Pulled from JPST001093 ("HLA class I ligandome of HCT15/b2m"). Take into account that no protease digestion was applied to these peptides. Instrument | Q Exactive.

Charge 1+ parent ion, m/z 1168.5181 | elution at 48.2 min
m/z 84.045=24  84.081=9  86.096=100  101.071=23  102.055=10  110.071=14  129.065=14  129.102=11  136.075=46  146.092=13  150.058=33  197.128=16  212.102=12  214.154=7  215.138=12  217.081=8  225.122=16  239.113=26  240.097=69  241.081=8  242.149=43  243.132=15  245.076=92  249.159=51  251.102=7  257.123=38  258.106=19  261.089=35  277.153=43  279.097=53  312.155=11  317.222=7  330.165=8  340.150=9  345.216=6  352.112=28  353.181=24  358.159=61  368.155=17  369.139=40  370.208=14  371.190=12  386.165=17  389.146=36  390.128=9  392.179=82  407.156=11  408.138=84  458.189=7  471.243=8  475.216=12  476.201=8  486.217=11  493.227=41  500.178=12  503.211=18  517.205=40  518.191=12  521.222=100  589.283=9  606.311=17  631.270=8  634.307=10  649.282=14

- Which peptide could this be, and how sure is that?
  1. IYDEIQQEM: confident, 99%

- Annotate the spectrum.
  150.058 y1; 279.097 y2; 407.156 y3; 277.153 b2; 392.179 b3; 521.222 b4; 634.307 b5; 261.089 y2-H2O; 389.146 y3-H2O; 517.205 y4-H2O; 518.191 y4-NH3; 631.270 y5-NH3; 503.211 b4-H2O; 249.159 a2; 493.227 a4; 606.311 a5; 340.150 internal DEI-H2O; 353.181 internal EIQ-H2O; 358.159 internal DEI; 368.155 internal QQE-H2O; 370.208 internal IQQ; 371.190 internal EIQ; 386.165 internal QQE; 390.128 internal YDE-H2O; 408.138 internal YDE; 486.217 internal DEIQ; 84.045 imm(E-H2O); 86.096 imm(L/I); 101.071 imm(Q); 102.055 imm(E); 136.075 imm(Y)

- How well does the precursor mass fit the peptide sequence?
  The mass error is -0.8 ppm, as the calculated m/z is 1168.5191.